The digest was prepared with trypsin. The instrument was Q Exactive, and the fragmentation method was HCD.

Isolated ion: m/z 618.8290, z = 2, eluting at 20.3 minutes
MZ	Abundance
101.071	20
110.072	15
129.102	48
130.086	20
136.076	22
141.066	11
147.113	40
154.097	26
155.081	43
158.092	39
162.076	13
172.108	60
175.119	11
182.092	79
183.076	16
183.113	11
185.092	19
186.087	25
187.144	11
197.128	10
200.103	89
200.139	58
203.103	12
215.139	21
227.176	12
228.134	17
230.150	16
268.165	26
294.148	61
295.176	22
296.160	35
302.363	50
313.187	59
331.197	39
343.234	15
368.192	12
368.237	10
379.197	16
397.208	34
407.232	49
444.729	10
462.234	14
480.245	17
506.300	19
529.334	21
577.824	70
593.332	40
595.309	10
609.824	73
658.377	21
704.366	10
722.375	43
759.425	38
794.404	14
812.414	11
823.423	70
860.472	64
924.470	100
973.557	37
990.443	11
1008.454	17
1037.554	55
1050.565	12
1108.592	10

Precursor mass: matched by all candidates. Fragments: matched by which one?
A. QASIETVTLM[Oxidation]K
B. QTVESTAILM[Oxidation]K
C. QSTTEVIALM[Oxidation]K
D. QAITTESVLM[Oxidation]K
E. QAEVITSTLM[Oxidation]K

Answer: D
Count the b and y ions that match: 6 for A, 4 for B, 4 for C, 12 for D and 7 for E.

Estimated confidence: 99%
Annotated peaks: 101.071 -> a1+ | 129.102 -> y1-H2O+ | 130.086 -> y1-NH3+ | 147.113 -> y1+ | 172.108 -> a2+ | 182.092 -> b2-H2O+ | 183.076 -> b2-NH3+ | 185.092 -> internal-TT-H2O | 187.144 -> internal-IT-CO | 197.128 -> internal-IT-H2O | 200.103 -> b2+ | 203.103 -> internal-TT | 215.139 -> internal-IT | 230.150 -> y2-CH4SO+ | 294.148 -> y2+ | 295.176 -> b3-H2O+ | 296.160 -> b3-NH3+ | 313.187 -> b3+ | 343.234 -> y3-CH4SO+ | 397.208 -> b4-NH3+ | 407.232 -> y3+ | 506.300 -> y4+ | 529.334 -> y5-CH4SO+ | 593.332 -> y5+ | 609.824 -> precursor-H2O++ | 658.377 -> y6-CH4SO+ | 704.366 -> y6-H2O+ | 722.375 -> y6+ | 759.425 -> y7-CH4SO+ | 812.414 -> b8-H2O+ | 823.423 -> y7+ | 860.472 -> y8-CH4SO+ | 924.470 -> y8+ | 973.557 -> y9-CH4SO+ | 1037.554 -> y9+ | 1108.592 -> y10+